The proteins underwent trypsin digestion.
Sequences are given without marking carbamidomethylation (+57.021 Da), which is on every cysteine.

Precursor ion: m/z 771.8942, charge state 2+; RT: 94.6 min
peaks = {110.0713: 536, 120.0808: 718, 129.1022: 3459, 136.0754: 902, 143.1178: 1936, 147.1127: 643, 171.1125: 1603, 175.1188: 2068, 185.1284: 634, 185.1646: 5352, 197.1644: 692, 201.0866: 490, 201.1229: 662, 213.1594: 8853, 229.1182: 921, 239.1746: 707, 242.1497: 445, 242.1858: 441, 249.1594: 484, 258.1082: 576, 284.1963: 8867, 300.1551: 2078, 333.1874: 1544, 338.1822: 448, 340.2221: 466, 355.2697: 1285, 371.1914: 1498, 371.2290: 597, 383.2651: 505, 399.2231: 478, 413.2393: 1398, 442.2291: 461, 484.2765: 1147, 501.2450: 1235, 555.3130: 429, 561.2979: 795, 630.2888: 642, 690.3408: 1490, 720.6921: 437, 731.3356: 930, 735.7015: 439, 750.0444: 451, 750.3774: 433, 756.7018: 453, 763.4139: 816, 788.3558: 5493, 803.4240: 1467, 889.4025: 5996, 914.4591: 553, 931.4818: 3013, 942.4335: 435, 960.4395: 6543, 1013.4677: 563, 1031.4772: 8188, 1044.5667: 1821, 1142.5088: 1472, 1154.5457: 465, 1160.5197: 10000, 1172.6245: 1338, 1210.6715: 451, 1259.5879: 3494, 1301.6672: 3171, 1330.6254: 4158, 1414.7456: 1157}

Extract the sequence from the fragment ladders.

At charge 2+, a precursor m/z of 771.8942 gives a neutral mass of 1541.774 Da.

From a start of water plus a proton (19.018), the y ions read from the C-terminal end:
y1 175.1188: +156.1010 = R
y2 338.1822: +163.0634 = Y
y3 501.2450: +163.0628 = Y
y4 630.2888: +129.0438 = E
y5 731.3356: +101.0468 = T
y6 788.3558: +57.0202 = G
y7 889.4025: +101.0467 = T
y8 960.4395: +71.0370 = A
y9 1031.4772: +71.0377 = A
y10 1160.5197: +129.0425 = E
y11 1259.5879: +99.0682 = V
y12 1330.6254: +71.0375 = A
Step from the final y ion to the whole peptide (MH+): 212.16 = a gap that may be L/I + V (this step gives no order)

Starting from a proton (1.007), the b series reads from the N-terminus:
b2 213.1594: +212.1521 = a gap that may be L/I + V (this step gives no order)
b3 284.1963: +71.0369 = A
b4 383.2651: +99.0688 = V

The steps fix (212.1521 Da)AVEAATGTEYYR, where a mass stands for residues that they leave open.

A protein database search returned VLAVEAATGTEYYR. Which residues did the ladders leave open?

The gap of 212.1521 is VL, calculated 212.152.
Calculated mass 1541.773 Da; observed 1541.774 Da.

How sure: secure, 99%
Fragment assignments: 136.0754: imm. Y, 143.1178: int AV-CO, 171.1125: int AV, 175.1188: y1, 185.1284: int LA, 185.1646: a2, 201.0866: int EA, 201.1229: int VE-CO, 213.1594: b2, 229.1182: int VE, 284.1963: b3, 300.1551: int AVE, 338.1822: y2, 355.2697: a4, 371.1914: int AVEA, 383.2651: b4, 413.2393: int LAVE, 501.2450: y3, 630.2888: y4, 731.3356: y5, 788.3558: y6, 889.4025: y7, 942.4335: y8-H2O, 960.4395: y8, 1013.4677: y9-H2O, 1031.4772: y9, 1142.5088: y10-H2O, 1160.5197: y10, 1259.5879: y11, 1330.6254: y12